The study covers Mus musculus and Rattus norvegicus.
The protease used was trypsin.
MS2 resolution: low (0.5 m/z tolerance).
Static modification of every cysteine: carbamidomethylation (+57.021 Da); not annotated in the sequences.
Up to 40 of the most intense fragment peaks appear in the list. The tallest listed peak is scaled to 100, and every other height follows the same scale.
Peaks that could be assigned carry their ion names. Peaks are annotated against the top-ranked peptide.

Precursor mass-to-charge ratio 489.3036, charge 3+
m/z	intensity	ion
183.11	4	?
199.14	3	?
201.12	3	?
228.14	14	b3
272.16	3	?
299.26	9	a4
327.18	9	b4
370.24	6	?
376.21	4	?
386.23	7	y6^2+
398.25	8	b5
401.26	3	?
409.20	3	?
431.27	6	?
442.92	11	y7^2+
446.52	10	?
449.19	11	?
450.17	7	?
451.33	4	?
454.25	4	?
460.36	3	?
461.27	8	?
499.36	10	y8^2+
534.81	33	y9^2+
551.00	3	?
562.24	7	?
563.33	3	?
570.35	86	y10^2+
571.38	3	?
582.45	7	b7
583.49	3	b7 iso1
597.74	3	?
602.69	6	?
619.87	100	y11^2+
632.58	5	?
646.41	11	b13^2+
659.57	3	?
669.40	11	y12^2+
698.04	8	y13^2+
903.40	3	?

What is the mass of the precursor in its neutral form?
1464.889 Da, which is the difference m/z − 1.00728 multiplied by 3.

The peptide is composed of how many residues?
14 residues long.

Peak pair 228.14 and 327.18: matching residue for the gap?
Gap of 99.04 observed, consistent with residue mass 99.07 for valine (V).

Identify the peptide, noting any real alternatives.
AGVVAALLNVNLRR (confidence 99%)

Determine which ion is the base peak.
Peak m/z 619.87 -> y11^2+: the last 11 residues (VAALLNVNLRR), charge 2+.

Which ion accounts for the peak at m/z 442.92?
Peak m/z 442.92 -> y7^2+: the last 7 residues (LNVNLRR), charge 2+.

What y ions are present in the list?
y6, y7, y8, y9, y10, y11, y12 and y13.